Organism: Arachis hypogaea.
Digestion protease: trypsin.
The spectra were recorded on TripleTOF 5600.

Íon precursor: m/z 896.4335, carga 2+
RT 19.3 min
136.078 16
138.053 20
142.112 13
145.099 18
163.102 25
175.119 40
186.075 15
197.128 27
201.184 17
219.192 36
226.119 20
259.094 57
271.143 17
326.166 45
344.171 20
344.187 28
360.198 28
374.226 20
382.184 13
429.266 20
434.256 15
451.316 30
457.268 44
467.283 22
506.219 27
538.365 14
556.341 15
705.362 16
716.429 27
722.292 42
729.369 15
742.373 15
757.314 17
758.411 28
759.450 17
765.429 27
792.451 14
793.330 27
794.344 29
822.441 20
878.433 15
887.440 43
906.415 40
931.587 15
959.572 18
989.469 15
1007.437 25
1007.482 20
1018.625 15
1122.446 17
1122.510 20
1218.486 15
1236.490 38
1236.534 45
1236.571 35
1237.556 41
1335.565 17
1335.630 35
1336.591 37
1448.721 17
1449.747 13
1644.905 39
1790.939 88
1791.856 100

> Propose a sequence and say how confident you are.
{"ITELVNDTLASEESDR": "99%"}

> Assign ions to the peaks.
{"175.119": "y1", "197.128": "b2-18", "326.166": "b3-18", "344.187": "b3", "457.268": "b4", "506.219": "y4", "556.341": "b5", "722.292": "y6", "793.330": "y7", "887.440": "parent-18(2+)", "906.415": "y8", "989.469": "y9-18", "1007.482": "y9", "1122.510": "y10", "1236.534": "y11", "1791.856": "parent"}

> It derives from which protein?
3'(2'),5'-bisphosphate nucleotidase (Ahy_B03g062042, A0A444ZSZ3), residues 158 to 173.

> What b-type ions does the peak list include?
b3, b4 and b5.

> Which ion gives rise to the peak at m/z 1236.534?
The peak at m/z 1236.534 comes from y11, that is, the last 11 residues (NDTLASEESDR), charge 1+.

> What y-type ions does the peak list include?
y1, y4, y6, y7, y8, y9, y10 and y11.